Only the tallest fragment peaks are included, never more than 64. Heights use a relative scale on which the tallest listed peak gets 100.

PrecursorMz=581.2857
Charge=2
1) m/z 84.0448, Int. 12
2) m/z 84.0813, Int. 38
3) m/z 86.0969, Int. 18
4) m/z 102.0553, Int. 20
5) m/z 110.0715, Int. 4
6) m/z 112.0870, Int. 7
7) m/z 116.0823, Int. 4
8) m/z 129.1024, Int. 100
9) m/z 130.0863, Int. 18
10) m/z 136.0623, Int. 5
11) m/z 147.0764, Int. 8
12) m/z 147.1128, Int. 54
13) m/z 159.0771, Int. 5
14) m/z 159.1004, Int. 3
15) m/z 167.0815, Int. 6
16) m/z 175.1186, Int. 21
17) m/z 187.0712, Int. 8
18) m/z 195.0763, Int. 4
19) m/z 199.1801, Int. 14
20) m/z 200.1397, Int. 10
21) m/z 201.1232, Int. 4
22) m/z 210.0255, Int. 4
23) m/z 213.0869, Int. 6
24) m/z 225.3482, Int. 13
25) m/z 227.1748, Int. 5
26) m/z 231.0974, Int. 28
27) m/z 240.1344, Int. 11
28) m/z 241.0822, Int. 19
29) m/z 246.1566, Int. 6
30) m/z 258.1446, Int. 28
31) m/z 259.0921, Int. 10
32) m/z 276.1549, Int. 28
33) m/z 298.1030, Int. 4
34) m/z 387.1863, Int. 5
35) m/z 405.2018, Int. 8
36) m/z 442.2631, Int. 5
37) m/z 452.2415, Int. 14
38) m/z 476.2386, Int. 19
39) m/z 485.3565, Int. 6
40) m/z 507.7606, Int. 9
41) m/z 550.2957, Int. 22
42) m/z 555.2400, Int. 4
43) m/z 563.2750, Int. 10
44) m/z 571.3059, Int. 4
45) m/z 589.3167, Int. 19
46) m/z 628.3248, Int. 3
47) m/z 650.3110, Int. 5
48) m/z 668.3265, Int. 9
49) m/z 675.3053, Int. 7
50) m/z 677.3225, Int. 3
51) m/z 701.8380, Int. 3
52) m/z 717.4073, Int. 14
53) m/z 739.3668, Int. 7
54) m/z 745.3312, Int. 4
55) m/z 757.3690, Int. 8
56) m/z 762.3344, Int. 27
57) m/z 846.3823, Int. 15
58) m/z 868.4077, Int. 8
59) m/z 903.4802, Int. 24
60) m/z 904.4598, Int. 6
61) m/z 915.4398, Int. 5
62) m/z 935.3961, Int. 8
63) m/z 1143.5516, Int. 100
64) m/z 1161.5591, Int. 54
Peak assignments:
147.1128,y1 +K
276.1549,y2 +E
405.2018,y3 +E
476.2386,y4 +A
589.3167,y5 +L
717.4073,y6 +K
903.4802,y8 +GE
452.2415,y8²⁺
259.0921,b2 +EE
757.3690,b7
129.1024,y1-H2O
130.0863,y1-NH3
258.1446,y2-H2O
387.1863,y3-H2O
571.3059,y5-H2O
507.7606,y9-H2O²⁺
241.0822,b2-H2O
298.1030,b3-H2O
555.2400,b5-H2O
668.3265,b6-H2O
739.3668,b7-H2O
868.4077,b8-H2O
102.0553,a1
231.0974,a2
1161.5591,p
442.2631,internal EKLA
84.0448,imm E-H2O
84.0813,imm K-NH3
86.0969,imm L/I
Sequence: EEGEKLAEEK (99%)
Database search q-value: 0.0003; Protein: Vacuolar protein sorting-associated protein 21 (VPS21, P36017); Residues: 136-145; Residues the ladder does not order: G3-E4

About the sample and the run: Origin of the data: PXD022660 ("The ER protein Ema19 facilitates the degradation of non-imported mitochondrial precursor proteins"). The study covers Chlamydomonas reinhardtii and Saccharomyces cerevisiae. Sample details: material: cell lysate; medium: full medium with 2% glucose; extract: GFP-Trap co-immunoprecipitation, on-bead tryptic digest. Protein digestion was performed with trypsin. The peptides were measured on Q Exactive HF. Peaks come from MaxQuant's processed lists, in which most multiply charged fragments are given as 1+.